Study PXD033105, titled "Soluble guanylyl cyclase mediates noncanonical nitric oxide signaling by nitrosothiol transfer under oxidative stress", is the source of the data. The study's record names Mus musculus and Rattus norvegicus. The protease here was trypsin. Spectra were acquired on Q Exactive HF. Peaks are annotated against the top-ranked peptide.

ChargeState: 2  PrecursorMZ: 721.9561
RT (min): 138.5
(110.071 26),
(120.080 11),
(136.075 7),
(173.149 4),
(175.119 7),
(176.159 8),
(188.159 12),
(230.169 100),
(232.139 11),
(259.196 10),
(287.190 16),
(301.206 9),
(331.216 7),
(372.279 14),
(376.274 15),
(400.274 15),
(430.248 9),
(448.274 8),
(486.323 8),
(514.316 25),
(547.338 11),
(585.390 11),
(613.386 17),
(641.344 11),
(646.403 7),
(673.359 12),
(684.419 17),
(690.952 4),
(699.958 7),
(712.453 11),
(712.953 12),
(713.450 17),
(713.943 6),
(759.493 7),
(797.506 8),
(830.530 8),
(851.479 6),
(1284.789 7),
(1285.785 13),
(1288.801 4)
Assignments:
ion	m/z
y(1) +K[TMT6plex]	376.274
y(3) +NG	547.338
y(4) +V	646.403
y(5) +L	759.493
y(6) +A	830.530
b(1) +[TMT6plex]-G	287.190
b(2) +I	400.274
b(3) +N	514.316
b(4) +V	613.386
b(5) +A	684.419
b(6) +L	797.506
a(1)	259.196
a(2)	372.279
a(3)	486.323
a(4)	585.390
precursor-18(2+)	712.953
precursor-17(2+)	713.450
tag ion	230.169
Sequence: [TMT6plex]-GINVALVNGK[TMT6plex] - 0.99
PTMs: a TMT 6/10/11-plex tag on the N-terminus and a TMT 6/10/11-plex tag on K10; Formula: C59[13C]8H117N15[15N]2O17; Calculated monoisotopic mass: 1441.9022 Da; Mass error: -3.2 ppm; Intensity explained: 62%; Bonds covered: 8 of 9; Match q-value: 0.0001